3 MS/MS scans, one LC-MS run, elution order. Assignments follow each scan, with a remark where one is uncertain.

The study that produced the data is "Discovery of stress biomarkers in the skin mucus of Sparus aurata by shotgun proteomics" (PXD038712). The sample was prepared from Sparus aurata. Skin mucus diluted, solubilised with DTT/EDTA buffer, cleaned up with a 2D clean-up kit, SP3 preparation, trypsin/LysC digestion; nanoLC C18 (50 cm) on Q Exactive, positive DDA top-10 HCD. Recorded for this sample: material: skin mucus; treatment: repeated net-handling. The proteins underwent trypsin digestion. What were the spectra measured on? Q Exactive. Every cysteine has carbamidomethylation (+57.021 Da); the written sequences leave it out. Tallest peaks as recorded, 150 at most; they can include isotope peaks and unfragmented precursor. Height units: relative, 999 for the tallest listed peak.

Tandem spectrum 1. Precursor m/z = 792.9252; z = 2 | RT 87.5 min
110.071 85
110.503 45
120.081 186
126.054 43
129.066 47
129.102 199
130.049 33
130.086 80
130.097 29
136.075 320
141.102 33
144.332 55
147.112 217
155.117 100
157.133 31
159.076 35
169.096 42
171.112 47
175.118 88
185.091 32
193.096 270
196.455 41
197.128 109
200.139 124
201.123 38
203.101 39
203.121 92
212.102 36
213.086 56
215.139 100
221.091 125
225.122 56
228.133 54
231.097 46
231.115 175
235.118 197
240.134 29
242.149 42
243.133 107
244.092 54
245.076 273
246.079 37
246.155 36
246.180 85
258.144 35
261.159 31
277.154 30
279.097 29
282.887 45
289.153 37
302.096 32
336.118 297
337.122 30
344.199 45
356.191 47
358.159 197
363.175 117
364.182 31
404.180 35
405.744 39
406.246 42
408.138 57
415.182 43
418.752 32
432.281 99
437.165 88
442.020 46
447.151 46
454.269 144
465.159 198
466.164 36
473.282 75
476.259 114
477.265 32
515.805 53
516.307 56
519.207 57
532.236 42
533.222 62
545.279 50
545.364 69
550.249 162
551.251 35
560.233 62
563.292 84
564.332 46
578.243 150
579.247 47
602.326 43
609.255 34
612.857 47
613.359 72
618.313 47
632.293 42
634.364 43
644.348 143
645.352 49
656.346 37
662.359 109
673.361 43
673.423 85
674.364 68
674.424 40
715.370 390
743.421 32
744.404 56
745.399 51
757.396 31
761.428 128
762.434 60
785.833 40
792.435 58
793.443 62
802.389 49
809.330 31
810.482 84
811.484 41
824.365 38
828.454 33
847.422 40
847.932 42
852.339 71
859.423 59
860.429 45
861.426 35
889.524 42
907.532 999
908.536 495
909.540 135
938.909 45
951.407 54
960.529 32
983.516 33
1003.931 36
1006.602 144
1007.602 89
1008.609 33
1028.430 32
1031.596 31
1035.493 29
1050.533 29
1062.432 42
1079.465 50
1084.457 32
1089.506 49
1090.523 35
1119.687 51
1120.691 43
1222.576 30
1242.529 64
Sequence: unknown

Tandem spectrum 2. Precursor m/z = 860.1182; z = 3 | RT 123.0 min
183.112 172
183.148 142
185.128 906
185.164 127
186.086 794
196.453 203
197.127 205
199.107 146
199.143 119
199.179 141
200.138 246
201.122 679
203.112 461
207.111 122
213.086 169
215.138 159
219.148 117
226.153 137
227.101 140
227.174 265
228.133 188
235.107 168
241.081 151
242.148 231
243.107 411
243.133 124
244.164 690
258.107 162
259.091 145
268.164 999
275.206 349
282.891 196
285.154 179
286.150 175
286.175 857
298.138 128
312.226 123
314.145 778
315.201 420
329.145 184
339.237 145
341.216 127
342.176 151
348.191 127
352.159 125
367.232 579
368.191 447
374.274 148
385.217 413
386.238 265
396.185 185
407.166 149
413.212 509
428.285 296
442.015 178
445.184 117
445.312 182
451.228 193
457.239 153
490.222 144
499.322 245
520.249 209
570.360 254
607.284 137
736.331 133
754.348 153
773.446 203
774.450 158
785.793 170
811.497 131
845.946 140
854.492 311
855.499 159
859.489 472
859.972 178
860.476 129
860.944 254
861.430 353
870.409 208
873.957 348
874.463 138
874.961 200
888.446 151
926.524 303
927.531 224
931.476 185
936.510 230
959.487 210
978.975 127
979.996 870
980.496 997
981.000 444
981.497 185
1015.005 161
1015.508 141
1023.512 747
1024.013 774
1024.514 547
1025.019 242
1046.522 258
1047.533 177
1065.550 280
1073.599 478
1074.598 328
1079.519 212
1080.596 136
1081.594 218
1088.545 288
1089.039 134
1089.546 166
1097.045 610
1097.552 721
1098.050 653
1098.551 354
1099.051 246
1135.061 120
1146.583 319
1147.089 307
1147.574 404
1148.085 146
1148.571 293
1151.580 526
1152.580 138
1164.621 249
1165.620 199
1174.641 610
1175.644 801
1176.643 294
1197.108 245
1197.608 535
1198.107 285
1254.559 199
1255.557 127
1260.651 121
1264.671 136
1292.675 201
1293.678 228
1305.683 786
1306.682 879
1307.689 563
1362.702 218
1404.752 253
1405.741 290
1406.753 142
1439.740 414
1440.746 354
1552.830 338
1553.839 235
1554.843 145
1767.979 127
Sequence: no peptide assigned

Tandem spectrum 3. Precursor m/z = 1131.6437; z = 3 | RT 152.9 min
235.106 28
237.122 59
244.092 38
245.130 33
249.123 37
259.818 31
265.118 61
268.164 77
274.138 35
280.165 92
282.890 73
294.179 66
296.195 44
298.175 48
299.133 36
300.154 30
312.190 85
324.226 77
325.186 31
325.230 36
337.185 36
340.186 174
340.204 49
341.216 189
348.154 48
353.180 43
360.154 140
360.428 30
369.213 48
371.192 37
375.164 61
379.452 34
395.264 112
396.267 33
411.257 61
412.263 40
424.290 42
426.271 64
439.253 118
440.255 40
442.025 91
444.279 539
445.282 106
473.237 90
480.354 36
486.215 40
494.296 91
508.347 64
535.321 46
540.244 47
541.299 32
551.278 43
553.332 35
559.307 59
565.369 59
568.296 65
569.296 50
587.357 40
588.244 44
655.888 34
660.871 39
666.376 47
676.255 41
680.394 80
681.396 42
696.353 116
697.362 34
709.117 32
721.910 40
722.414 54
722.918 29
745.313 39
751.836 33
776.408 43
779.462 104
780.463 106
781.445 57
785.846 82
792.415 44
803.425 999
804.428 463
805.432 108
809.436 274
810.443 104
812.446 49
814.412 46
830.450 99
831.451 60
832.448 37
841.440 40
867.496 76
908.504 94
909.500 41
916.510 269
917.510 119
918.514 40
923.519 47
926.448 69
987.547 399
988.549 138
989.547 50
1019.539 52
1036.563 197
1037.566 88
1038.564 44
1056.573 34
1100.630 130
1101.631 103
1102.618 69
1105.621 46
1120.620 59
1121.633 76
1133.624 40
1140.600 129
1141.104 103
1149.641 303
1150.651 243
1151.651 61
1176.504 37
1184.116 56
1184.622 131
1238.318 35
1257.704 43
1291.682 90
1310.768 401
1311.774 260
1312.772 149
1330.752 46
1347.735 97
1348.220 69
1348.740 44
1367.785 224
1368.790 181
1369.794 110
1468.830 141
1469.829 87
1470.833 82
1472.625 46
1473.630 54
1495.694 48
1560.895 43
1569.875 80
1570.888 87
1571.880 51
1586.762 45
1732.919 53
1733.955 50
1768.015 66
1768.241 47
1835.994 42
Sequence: EIQDVPKIPPPQLNRPPPPKPKGFVAPPPNK
Assignment confidence: long shot, 35%
Labelled peaks: 1570.888 = y15 | 1569.875 = b14 | 680.394 = y13-NH3 2+ | 1121.633 = b20 2+ | 559.307 = b10 2+ | 722.414 = y7 | 1571.880 = y15 isotope | 923.519 = b8 | 792.415 = b7-H2O | 353.180 = b3-H2O | 486.215 = b4 | 371.192 = b3